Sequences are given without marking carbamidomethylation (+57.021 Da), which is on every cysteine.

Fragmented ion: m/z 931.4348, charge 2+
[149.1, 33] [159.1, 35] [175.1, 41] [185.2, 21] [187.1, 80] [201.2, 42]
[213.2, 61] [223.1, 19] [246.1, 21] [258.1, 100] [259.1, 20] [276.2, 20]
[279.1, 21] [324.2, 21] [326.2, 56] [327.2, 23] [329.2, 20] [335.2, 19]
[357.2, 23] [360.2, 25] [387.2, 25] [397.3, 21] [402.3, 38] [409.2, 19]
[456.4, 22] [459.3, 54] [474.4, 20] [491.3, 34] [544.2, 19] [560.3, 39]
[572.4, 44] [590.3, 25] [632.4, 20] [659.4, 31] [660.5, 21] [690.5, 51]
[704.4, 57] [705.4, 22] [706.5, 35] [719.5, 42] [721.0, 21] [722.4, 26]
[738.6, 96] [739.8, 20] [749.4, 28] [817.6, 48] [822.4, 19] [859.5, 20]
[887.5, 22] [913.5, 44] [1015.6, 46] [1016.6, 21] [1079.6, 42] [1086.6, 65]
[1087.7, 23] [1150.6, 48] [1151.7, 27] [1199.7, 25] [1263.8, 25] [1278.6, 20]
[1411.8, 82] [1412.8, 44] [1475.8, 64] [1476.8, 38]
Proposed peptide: GEAEPDLAM[+15.9949]DINVNTTR
Probability correct: 0.99
Mods: oxidation on M9
Molecular formula: C75H124N22O31S
Theoretical neutral mass: 1860.8524 Da
Error: +1.4 ppm
Matched intensity: 43%
Backbone bonds with an ion: 12 of 16
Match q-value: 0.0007
Source protein: L-threonine 3-dehydrogenase, mitochondrial (Tb06.5F5.290, Q583Q5)
Protein's organism: Trypanosoma brucei
Neutral mass: 1860.855 Da
Assigned peaks: a2 at 159.1 | y1 at 175.1 | b2 at 187.1 | b3 at 258.1 | y2 at 276.2 | y3-17 at 360.2 | b4 at 387.2 | a5 at 456.4 | y4-17 at 474.4 | y4 at 491.3 | y5-18 at 572.4 | y5 at 590.3 | y11^2 at 632.4 | y6 at 704.4 | y6 isotope at 705.4 | y13^2 at 738.6 | y7 at 817.6 | y9 at 1079.6 | y10 at 1150.6 | y10 isotope at 1151.7 | y11 at 1263.8 | y13 at 1475.8 | y13 isotope at 1476.8

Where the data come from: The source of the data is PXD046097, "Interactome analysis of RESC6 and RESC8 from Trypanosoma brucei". The specimen is from Trypanosoma brucei. The sample: strain: procyclic form 29-13; material: mitochondrial extract; extract: streptavidin pulldown of biotinylated proteins; genotype: RESC6-TurboID, RESC14 RNAi. Peptides were produced with trypsin as the protease. For these measurements the instrument was Orbitrap Fusion Lumos and fragmentation was done by HCD. Low-resolution MS/MS; allow 0.5 m/z on fragment masses.